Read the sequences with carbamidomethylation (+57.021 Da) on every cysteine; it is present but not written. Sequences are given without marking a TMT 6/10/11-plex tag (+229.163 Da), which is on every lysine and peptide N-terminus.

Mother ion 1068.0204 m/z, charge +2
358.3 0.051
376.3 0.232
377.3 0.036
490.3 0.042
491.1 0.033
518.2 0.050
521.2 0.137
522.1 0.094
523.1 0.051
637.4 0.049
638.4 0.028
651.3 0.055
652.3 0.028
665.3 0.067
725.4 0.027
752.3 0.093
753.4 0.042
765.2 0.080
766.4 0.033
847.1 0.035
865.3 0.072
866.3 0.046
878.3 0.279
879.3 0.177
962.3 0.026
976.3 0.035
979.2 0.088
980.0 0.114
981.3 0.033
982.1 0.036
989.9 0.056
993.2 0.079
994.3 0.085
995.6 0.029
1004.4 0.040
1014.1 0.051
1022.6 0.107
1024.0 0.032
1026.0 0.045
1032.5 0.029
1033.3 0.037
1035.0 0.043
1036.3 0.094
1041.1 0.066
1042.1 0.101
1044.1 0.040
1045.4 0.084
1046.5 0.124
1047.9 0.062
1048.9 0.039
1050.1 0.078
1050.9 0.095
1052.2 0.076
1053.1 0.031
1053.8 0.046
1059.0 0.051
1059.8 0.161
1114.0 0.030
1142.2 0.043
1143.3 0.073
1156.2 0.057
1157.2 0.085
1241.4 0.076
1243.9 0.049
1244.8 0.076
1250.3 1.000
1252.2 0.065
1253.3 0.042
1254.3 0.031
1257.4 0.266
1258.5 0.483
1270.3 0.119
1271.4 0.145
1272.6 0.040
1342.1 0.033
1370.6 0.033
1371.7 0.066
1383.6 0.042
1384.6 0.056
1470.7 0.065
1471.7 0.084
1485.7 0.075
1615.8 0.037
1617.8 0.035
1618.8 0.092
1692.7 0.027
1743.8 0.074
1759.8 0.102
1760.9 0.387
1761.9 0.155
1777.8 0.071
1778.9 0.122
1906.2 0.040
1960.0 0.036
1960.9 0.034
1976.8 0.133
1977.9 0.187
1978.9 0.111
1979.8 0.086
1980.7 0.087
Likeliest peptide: QCFSLNYDLNCDK
Probability: 99%
PTMs: only the fixed ones | Mass error: +1.6 ppm | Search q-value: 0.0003 | From protein: Mitofusin-2 (MFN2, O95140) | Precursor neutral mass: 2134.026 Da | Residues the ladder does not order: C11-D12
Matched peaks:
mz,ion
376.3,y1
651.3,y3
765.2,y4
878.3,y5
1270.3,y8
1383.6,y9
1470.7,y10
1617.8,y11
1777.8,y12
518.2,b2
665.3,b3
752.3,b4
865.3,b5
979.2,b6
1142.2,b7
1257.4,b8
1370.6,b9
976.3,y6-NH3
962.3,b6-NH3
490.3,a2
1759.8,b12 or y12-H2O
1059.0,p-H2O 2+
1059.8,p-NH3 2+
377.3,y1 M+1
652.3,y3 M+1
753.4,b4 M+1
766.4,y4 M+1
866.3,b5 M+1
879.3,y5 M+1

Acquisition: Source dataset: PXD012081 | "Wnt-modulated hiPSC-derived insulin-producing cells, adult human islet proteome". Taxon: Homo sapiens. Experimental condition: run type: fraction series; material: hiPSC-derived pancreatic endocrine cells and adult pancreatic islets (mixed in TMT pool); extract: basic pH reversed-phase peptide fraction. For digestion, trypsin was used. Tandem mass spectra were obtained on Orbitrap Fusion by means of CID fragmentation. Expect fragment mass errors of up to 0.5 m/z.